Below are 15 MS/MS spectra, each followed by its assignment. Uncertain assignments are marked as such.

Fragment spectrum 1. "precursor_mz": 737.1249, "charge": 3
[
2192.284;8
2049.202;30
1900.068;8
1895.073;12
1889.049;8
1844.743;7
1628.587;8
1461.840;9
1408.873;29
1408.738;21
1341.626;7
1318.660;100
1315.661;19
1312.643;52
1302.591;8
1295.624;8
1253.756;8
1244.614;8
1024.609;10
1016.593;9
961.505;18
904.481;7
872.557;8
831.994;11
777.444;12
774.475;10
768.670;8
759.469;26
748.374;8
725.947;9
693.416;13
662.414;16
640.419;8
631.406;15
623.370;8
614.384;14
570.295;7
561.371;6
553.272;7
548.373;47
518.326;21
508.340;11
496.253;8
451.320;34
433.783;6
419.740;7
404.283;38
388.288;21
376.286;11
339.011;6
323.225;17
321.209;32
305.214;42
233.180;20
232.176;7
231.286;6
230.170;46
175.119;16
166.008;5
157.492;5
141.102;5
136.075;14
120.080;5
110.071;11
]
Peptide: [TMTpro]-VNLQIQK[TMTpro]DNPK[TMTpro]
Confidence: 0.99
Calculated monoisotopic mass: 2208.3412 Da; Cleavages seen: 9 of 10; Protein match: CDGSH iron-sulfur domain-containing protein 1 (Cisd1, Q91WS0); Stretches of unproven order: Q6-K7
Peak labels: 451.320 y1+; 548.373 y2+; 662.414 y3+; 777.444 y4+; 725.947 y7++; 404.283 b1+; 518.326 b2+; 631.406 b3+; 759.469 b4+; 872.557 b5+; 774.475 b8++; 614.384 b3-NH3+; 376.286 a1+; 305.214 intact tag

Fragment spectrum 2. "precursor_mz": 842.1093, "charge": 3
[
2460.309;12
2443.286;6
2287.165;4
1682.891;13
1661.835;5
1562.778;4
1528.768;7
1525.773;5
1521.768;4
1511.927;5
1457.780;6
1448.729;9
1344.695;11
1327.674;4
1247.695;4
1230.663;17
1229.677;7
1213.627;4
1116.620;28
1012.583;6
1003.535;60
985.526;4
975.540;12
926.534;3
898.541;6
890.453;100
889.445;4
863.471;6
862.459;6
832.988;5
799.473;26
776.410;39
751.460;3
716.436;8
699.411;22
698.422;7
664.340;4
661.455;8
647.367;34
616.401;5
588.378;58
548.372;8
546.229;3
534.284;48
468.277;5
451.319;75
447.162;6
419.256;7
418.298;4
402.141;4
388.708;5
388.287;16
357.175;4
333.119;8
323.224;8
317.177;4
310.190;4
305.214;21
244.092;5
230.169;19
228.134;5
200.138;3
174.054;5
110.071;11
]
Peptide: [TMTpro]-NDIENILNW[Dioxidation]NVM[Oxidation]QHK[TMTpro]
Confidence: 0.90
Calculated monoisotopic mass: 2523.3037 Da; Cleavages seen: 14 of 14; Protein match: Cytoplasmic aconitate hydratase (Aco1, P28271); Stretches of unproven order: none
Peak labels: 451.319 y1+; 588.378 y2+; 716.436 y3+; 863.471 y4+; 1521.768 y9+; 419.256 b1+; 534.284 b2+; 647.367 b3+; 776.410 b4+; 890.453 b5+; 1003.535 b6+; 1116.620 b7+; 1230.663 b8+; 1448.729 b9+; 1562.778 b10+; 1661.835 b11+; 698.422 y3-H2O+; 699.411 y3-NH3+; 799.473 y4-CH4SO+; 898.541 y5-CH4SO+; 1012.583 y6-CH4SO+; 1344.695 y8-CH4SO+; 1457.780 y9-CH4SO+; 985.526 b6-H2O+; 1213.627 b8-NH3+; 862.459 a5+; 975.540 a6+; 200.138 internal NI-CO; 228.134 internal NI; 244.092 internal EN; 333.119 internal NW[Dioxidation]; 357.175 internal IEN; 447.162 internal NW[Dioxidation]N; 546.229 internal NW[Dioxidation]NV; 110.071 immonium H; 305.214 intact tag

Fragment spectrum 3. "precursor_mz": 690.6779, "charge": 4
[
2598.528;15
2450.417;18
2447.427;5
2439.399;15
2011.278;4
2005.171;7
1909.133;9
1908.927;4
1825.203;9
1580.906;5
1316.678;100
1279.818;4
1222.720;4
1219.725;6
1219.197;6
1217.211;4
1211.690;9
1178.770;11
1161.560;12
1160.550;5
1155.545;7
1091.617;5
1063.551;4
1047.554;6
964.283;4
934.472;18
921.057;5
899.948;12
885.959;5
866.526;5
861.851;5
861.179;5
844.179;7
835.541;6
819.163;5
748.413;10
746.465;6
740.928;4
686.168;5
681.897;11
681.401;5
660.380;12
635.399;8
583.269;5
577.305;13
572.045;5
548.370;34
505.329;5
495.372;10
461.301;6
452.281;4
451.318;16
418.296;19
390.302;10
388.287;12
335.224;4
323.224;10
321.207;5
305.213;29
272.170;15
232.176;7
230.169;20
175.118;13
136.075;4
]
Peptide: [TMTpro]-ISQDADLK[TMTpro]TPTK[TMTpro]PK[TMTpro] at M+1
Confidence: 0.99
Calculated monoisotopic mass: 2757.6747 Da; Cleavages seen: 9 of 13; Protein match: Ankycorbin (Rai14, Q9EP71); Stretches of unproven order: Q3-D4, A5-D6, P10-K12
Peak labels: 451.318 y1+; 548.370 y2+; 1178.770 y5+; 1279.818 y6+; 1825.203 y8+; 2011.278 y10+; 418.296 b1+; 505.329 b2+; 748.413 b4+; 934.472 b6+; 1047.554 b7+; 1580.906 b9+; 390.302 a1+; 686.168 prec-NH3++++; 305.213 intact tag

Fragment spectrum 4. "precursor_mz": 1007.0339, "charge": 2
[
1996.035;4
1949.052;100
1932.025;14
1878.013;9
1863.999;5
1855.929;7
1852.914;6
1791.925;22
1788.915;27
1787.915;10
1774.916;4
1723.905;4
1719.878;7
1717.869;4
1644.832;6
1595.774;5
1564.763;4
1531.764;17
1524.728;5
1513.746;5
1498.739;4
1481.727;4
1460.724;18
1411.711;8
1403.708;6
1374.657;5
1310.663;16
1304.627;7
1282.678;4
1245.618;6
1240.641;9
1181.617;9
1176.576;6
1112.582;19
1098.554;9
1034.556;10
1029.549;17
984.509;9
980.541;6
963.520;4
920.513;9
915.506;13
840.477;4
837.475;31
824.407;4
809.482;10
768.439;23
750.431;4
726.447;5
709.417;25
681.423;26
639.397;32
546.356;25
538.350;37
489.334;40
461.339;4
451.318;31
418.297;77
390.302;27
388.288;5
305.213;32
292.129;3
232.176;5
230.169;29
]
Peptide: [TMTpro]-LAGYQM[Oxidation]NFETSK[TMTpro]
Confidence: 0.99
Calculated monoisotopic mass: 2012.0534 Da; Cleavages seen: 11 of 11; Protein match: Non-selective voltage-gated ion channel VDAC1 (Vdac1, Q60932); Stretches of unproven order: none
Peak labels: 451.318 y1+; 538.350 y2+; 639.397 y3+; 768.439 y4+; 915.506 y5+; 1029.549 y6+; 1176.576 y7+; 1524.728 y10+; 1595.774 y11+; 418.297 b1+; 489.334 b2+; 546.356 b3+; 709.417 b4+; 837.475 b5+; 984.509 b6+; 1098.554 b7+; 1245.618 b8+; 1374.657 b9+; 750.431 y4-H2O+; 1112.582 y7-CH4SO+; 1240.641 y8-CH4SO+; 1403.708 y9-CH4SO+; 1460.724 y10-CH4SO+; 1531.764 y11-CH4SO+; 920.513 b6-CH4SO+; 1034.556 b7-CH4SO+; 1181.617 b8-CH4SO+; 1310.663 b9-CH4SO+; 1411.711 b10-CH4SO+; 1498.739 b11-CH4SO+; 390.302 a1+; 461.339 a2+; 681.423 a4+; 809.482 a5+; 292.129 internal YQ; 305.213 intact tag

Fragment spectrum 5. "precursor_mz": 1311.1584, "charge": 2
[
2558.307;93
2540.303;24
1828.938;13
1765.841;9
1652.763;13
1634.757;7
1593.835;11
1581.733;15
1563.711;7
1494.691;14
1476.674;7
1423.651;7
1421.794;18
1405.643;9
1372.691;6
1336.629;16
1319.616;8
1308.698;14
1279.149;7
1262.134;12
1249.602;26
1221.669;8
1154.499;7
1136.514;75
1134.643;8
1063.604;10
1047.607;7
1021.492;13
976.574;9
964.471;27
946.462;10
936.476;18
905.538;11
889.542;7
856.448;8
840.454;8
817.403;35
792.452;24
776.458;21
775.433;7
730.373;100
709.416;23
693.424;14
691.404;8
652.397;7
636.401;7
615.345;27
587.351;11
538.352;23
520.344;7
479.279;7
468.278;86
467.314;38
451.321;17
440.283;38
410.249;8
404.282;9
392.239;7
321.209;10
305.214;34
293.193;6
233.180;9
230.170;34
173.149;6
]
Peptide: [TMTpro]-YFDSFGDLSSASAIM[Dioxidation]GNAK[TMTpro]
Confidence: 0.90
Calculated monoisotopic mass: 2620.2976 Da; Cleavages seen: 17 of 18; Stretches of unproven order: N17-A18
Peak labels: 451.321 y1+; 636.401 y3+; 693.424 y4+; 856.448 y5+; 1372.691 y11+; 946.462 y16++; 468.278 b1+; 615.345 b2+; 730.373 b3+; 817.403 b4+; 964.471 b5+; 1021.492 b6+; 1136.514 b7+; 1249.602 b8+; 1336.629 b9+; 1423.651 b10+; 1494.691 b11+; 1581.733 b12+; 1652.763 b13+; 1765.841 b14+; 1405.643 b10-H2O+; 1476.674 b11-H2O+; 1563.711 b12-H2O+; 1634.757 b13-H2O+; 440.283 a1+; 587.351 a2+; 936.476 a5+; 305.214 intact tag

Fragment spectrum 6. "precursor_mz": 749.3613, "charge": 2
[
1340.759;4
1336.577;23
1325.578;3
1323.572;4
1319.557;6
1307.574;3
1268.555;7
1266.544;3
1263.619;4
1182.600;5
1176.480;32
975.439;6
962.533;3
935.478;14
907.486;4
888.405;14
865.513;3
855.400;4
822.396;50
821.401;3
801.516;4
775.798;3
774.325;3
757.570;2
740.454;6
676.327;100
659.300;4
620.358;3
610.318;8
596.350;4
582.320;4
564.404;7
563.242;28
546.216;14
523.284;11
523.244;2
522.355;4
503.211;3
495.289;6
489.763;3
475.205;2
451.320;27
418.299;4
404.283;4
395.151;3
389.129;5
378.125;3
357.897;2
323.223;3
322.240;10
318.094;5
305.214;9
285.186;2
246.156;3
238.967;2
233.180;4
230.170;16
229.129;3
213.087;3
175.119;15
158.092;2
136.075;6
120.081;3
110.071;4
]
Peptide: [+304.2071]-W[+31.9898]SPDIPAC[+45.9877]AR
Confidence: 0.40
Peak labels: 175.119 y1+; 246.156 y2+; 395.151 y3+; 563.242 y5+; 676.327 y6+; 888.405 y8+; 975.439 y9+; 523.284 b1+; 610.318 b2+; 822.396 b4+; 935.478 b5+; 158.092 y1-NH3+; 229.129 y2-NH3+; 378.125 y3-NH3+; 546.216 y5-NH3+; 659.300 y6-NH3+; 774.325 y7-NH3+; 495.289 a1+; 582.320 a2+; 907.486 a5+; 213.087 internal PD; 318.094 internal PAC[+45.9877]; 389.129 internal PAC[+45.9877]A; 305.214 intact tag

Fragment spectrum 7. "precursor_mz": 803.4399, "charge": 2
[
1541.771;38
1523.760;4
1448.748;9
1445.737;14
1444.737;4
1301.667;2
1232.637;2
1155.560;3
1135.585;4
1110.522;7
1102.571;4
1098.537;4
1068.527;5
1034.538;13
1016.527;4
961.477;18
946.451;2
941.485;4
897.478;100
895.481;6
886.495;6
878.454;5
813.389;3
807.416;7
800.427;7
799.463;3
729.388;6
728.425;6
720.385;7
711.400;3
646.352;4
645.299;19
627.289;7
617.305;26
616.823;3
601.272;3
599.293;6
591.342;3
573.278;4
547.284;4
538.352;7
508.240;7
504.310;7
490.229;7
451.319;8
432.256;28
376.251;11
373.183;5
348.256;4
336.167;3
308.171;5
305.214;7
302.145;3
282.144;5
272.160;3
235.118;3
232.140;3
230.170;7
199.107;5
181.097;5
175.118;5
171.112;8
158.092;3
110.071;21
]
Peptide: [TMTpro]-AQSESAW[Trp->Kynurenin]SK[TMTpro]
Confidence: 0.90
Calculated monoisotopic mass: 1604.8655 Da; Cleavages seen: 8 of 8; Stretches of unproven order: none
Peak labels: 451.319 y1+; 538.352 y2+; 728.425 y3+; 799.463 y4+; 886.495 y5+; 1102.571 y7+; 376.251 b1+; 504.310 b2+; 591.342 b3+; 720.385 b4+; 807.416 b5+; 878.454 b6+; 1068.527 b7+; 1155.560 b8+; 711.400 y3-NH3+; 348.256 a1+; 305.214 intact tag

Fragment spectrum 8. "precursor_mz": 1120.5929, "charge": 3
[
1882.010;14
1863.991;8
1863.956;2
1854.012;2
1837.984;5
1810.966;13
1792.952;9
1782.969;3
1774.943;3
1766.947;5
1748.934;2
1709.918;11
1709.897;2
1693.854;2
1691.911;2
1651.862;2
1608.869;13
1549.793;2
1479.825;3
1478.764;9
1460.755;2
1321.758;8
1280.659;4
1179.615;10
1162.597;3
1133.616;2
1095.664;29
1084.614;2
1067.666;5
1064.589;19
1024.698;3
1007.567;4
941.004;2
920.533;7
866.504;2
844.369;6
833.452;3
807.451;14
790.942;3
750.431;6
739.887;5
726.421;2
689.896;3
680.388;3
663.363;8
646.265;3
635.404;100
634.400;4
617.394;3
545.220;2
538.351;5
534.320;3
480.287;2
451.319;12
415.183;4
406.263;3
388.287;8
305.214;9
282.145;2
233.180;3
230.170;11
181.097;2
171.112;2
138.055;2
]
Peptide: [TMTpro]-TQEK[TMTpro]PEGTETTAPTTN[Deamidated]GSLGDPSK[TMTpro]
Confidence: 0.99
Calculated monoisotopic mass: 3358.7562 Da; Cleavages seen: 21 of 23; Protein match: LIM and cysteine-rich domains protein 1 (Lmcd1, Q8VEE1); Stretches of unproven order: P5-E6, P13-T14
Peak labels: 451.319 y1+; 538.351 y2+; 635.404 y3+; 750.431 y4+; 807.451 y5+; 920.533 y6+; 1007.567 y7+; 1064.589 y8+; 1179.615 y9+; 1280.659 y10+; 1478.764 y12+; 739.887 y12++; 1549.793 y13+; 406.263 b1+; 534.320 b2+; 663.363 b3+; 1095.664 b4+; 1321.758 b6+; 689.896 b7++; 1479.825 b8+; 1608.869 b9+; 1709.918 b10+; 1810.966 b11+; 1882.010 b12+; 617.394 y3-H2O+; 1162.597 y9-NH3+; 1460.755 y12-H2O+; 1691.911 b10-H2O+; 1792.952 b11-H2O+; 1863.991 b12-H2O+; 1067.666 a4+; 1782.969 a11+; 1854.012 a12+; 171.112 internal LG; 415.183 internal PTTN[Deamidated]; 305.214 intact tag

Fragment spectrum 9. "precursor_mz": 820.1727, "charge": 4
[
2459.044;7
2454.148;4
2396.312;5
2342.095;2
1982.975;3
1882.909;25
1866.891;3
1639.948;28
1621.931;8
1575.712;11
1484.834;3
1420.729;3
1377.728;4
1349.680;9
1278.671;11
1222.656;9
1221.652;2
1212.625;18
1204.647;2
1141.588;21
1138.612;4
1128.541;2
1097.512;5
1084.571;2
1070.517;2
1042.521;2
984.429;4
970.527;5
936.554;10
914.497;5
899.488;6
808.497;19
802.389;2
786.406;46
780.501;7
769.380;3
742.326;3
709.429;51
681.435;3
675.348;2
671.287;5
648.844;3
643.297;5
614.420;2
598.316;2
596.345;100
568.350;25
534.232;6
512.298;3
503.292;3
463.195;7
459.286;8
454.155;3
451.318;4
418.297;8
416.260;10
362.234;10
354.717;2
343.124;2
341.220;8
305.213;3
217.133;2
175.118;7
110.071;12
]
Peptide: [TMTpro]-GPHLVQSDGTVPFW[Dioxidation]AHAGNAIPSADQIR
Confidence: 0.85
Calculated monoisotopic mass: 3276.6601 Da; Cleavages seen: 21 of 27; Protein match: Protein ERGIC-53 (Lman1, Q9D0F3); Stretches of unproven order: P12-W14, P22-D25, Q26-I27
Peak labels: 175.118 y1+; 416.260 y3+; 786.406 y7+; 899.488 y8+; 970.527 y9+; 1084.571 y10+; 1141.588 y11+; 1212.625 y12+; 1349.680 y13+; 675.348 y13++; 1420.729 y14+; 1882.909 y17+; 1070.517 y20++; 2342.095 y22+; 362.234 b1+; 459.286 b2+; 596.345 b3+; 709.429 b4+; 808.497 b5+; 936.554 b6+; 512.298 b7++; 1138.612 b8+; 598.316 b9++; 648.844 b10++; 769.380 y7-NH3+; 503.292 b7-H2O++; 1278.671 b10-H2O+; 1377.728 b11-H2O+; 568.350 a3+; 681.435 a4+; 780.501 a5+; 463.195 internal PFW[Dioxidation]; 534.232 internal PFW[Dioxidation]A; 671.287 internal PFW[Dioxidation]AH; 742.326 internal PFW[Dioxidation]AHA; 110.071 immonium H; 305.213 intact tag

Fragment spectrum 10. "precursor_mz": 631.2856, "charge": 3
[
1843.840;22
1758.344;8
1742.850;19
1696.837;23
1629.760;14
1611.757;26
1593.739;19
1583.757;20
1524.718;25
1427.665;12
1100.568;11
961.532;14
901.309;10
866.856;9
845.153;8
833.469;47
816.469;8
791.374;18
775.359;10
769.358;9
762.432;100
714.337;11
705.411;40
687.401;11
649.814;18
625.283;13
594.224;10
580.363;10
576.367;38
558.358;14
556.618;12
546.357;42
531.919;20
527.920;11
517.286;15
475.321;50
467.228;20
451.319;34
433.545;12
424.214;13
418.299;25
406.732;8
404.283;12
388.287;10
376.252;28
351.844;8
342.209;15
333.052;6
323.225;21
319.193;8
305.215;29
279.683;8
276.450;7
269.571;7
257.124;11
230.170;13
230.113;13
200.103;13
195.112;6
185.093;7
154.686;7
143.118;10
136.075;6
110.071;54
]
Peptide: [TMTpro]-AVTEGAQAVEEPSIC[Methylthio] + a calcium ion in place of two protons (+37.947 Da) (site open)
Confidence: 0.40
Peak labels: 594.224 y5+; 376.252 b1+; 475.321 b2+; 576.367 b3+; 705.411 b4+; 762.432 b5+; 833.469 b6+; 961.532 b7+; 1427.665 b11+; 1524.718 b12+; 1611.757 b13+; 558.358 b3-H2O+; 687.401 b4-H2O+; 1593.739 b13-H2O+; 1583.757 a13+; 625.283 prec-H2O+++; 257.124 internal GAQ; 305.215 intact tag

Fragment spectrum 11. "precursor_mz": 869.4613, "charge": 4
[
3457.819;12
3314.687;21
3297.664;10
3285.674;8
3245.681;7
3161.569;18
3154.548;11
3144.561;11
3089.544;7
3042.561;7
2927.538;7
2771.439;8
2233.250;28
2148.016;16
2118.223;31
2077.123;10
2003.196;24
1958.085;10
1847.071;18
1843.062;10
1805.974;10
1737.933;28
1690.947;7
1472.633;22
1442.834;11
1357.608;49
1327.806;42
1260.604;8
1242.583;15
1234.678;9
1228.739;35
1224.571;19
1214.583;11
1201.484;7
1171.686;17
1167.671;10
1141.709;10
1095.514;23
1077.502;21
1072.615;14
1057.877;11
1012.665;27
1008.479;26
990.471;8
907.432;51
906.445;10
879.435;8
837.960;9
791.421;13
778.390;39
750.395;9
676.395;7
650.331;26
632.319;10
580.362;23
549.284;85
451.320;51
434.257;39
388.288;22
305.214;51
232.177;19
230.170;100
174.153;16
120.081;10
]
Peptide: [TMTpro]-EDTQETSFN[Deamidated]DK[TMTpro]QDVSEK[TMTpro]EK[TMTpro]
Confidence: 0.95
Calculated monoisotopic mass: 3473.8156 Da; Cleavages seen: 17 of 18; Protein match: Neutrophilic granule protein (Ngp, O08692); Stretches of unproven order: K11-Q12
Peak labels: 451.320 y1+; 580.362 y2+; 1012.665 y3+; 1141.709 y4+; 1228.739 y5+; 1327.806 y6+; 1442.834 y7+; 2003.196 y9+; 2118.223 y10+; 2233.250 y11+; 434.257 b1+; 549.284 b2+; 650.331 b3+; 778.390 b4+; 907.432 b5+; 1008.479 b6+; 1095.514 b7+; 1242.583 b8+; 1357.608 b9+; 1472.633 b10+; 2148.016 b13+; 632.319 b3-H2O+; 990.471 b6-H2O+; 1077.502 b7-H2O+; 1224.571 b8-H2O+; 750.395 a4+; 879.435 a5+; 1214.583 a8+; 676.395 internal DK[TMTpro]Q; 791.421 internal N[Deamidated]DK[TMTpro]Q; 120.081 immonium F; 305.214 intact tag

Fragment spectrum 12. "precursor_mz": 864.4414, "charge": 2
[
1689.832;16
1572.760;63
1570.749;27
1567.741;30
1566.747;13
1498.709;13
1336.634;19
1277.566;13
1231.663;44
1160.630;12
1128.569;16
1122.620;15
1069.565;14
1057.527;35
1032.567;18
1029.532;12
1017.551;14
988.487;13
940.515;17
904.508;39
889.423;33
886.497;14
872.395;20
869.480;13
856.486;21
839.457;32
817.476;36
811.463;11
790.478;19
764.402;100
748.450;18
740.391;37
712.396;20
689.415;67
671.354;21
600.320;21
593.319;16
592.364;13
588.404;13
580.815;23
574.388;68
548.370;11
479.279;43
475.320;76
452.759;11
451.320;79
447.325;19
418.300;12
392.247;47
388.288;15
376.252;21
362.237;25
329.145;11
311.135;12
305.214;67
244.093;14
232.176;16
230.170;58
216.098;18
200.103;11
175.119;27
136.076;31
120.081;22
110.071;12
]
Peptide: [+304.2071]-SSGGFVW[+31.9898]AC[+45.9877]K[+304.2071]
Confidence: 0.40
Peak labels: 451.320 y1+; 600.320 y2+; 671.354 y3+; 889.423 y4+; 988.487 y5+; 1336.634 y9+; 392.247 b1+; 479.279 b2+; 593.319 b4+; 740.391 b5+; 839.457 b6+; 1057.527 b7+; 1128.569 b8+; 1277.566 b9+; 872.395 y4-NH3+; 712.396 a5+; 811.463 a6+; 1029.532 a7+; 120.081 immonium F; 305.214 intact tag

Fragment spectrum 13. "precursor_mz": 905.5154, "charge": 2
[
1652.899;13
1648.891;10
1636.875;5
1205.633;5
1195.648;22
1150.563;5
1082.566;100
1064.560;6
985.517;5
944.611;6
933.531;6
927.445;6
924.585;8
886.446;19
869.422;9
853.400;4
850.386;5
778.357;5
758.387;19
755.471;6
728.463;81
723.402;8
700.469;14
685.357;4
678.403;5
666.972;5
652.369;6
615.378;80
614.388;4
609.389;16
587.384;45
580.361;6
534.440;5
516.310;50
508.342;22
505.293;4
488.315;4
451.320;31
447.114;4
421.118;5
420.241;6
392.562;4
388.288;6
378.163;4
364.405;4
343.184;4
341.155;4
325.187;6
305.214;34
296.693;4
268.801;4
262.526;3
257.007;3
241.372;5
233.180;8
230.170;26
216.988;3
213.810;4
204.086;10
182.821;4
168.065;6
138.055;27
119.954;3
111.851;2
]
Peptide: [+304.2071]-PNVLPVQC[+45.9877]TGK[+304.2071]
Confidence: 0.90
Protein match: Sodium/potassium-transporting ATPase subunit beta-1 (Atp1b1, P14094)
Peak labels: 451.320 y1+; 508.342 y2+; 609.389 y3+; 758.387 y4+; 886.446 y5+; 985.517 y6+; 1082.566 y7+; 1195.648 y8+; 516.310 b2+; 615.378 b3+; 728.463 b4+; 924.585 b6+; 869.422 y5-NH3+; 1064.560 y7-H2O+; 488.315 a2+; 587.384 a3+; 700.469 a4+; 325.187 internal PVQ; 305.214 intact tag

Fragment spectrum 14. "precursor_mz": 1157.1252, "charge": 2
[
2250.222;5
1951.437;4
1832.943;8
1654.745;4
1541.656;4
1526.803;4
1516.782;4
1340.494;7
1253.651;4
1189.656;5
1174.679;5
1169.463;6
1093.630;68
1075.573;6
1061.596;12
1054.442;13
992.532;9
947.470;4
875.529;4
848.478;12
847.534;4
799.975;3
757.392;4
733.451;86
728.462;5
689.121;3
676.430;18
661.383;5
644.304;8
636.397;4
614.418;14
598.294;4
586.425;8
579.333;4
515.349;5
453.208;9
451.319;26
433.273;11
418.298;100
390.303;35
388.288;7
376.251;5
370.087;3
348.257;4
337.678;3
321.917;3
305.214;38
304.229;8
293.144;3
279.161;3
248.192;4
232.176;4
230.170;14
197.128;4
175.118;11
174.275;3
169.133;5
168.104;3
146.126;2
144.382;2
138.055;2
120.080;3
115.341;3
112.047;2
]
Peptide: [TMTpro]-LPVGGFADLM[Oxidation]GSN[Deamidated]GPQK[TMTpro]
Confidence: 0.90
Calculated monoisotopic mass: 2312.2332 Da; Cleavages seen: 12 of 16; Protein match: E3 ubiquitin-protein ligase Itchy (Itch, Q8C863); Stretches of unproven order: A7-D8, G11-S12, P15-Q16
Peak labels: 451.319 y1+; 676.430 y3+; 733.451 y4+; 848.478 y5+; 992.532 y7+; 418.298 b1+; 515.349 b2+; 614.418 b3+; 728.462 b5+; 875.529 b6+; 1061.596 b8+; 1174.679 b9+; 1075.573 y8-CH4SO+; 390.303 a1+; 586.425 a3+; 847.534 a6+; 169.133 internal PV-CO; 197.128 internal PV; 120.080 immonium F; 305.214 intact tag

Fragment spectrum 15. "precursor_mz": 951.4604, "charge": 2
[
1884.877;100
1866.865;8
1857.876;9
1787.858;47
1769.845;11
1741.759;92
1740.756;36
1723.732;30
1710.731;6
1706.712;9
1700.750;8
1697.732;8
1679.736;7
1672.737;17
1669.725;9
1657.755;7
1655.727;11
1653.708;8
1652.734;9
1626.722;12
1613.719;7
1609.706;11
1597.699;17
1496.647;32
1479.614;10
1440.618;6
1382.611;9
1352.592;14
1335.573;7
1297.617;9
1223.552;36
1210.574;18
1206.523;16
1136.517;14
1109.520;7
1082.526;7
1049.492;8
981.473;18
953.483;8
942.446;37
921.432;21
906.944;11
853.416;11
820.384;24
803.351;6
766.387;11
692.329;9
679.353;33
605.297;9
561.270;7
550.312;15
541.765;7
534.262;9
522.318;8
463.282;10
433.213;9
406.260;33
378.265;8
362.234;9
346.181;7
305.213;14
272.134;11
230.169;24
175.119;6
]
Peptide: [TMTpro]-TGSESSQTGASATSGRN
Confidence: 0.99
Calculated monoisotopic mass: 1900.9047 Da; Cleavages seen: 14 of 16; Protein match: Eukaryotic translation initiation factor 4B (Eif4b, Q8BGD9); Stretches of unproven order: G9-A10, G15-R16
Peak labels: 346.181 y3+; 433.213 y4+; 534.262 y5+; 605.297 y6+; 692.329 y7+; 820.384 y9+; 921.432 y10+; 1049.492 y11+; 1136.517 y12+; 1223.552 y13+; 1352.592 y14+; 1496.647 y16+; 406.260 b1+; 463.282 b2+; 550.312 b3+; 679.353 b4+; 766.387 b5+; 853.416 b6+; 981.473 b7+; 1082.526 b8+; 1210.574 b10+; 1297.617 b11+; 1769.845 b16+; 272.134 y2-NH3+; 803.351 y9-NH3+; 1206.523 y13-NH3+; 1335.573 y14-NH3+; 1479.614 y16-NH3+; 378.265 a1+; 522.318 a3+; 953.483 a7+; 942.446 prec-H2O++; 305.213 intact tag

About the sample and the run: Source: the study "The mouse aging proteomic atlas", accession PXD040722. Source organism: Mus musculus. The peptides result from digestion with trypsin. MS used: Orbitrap Fusion Lumos.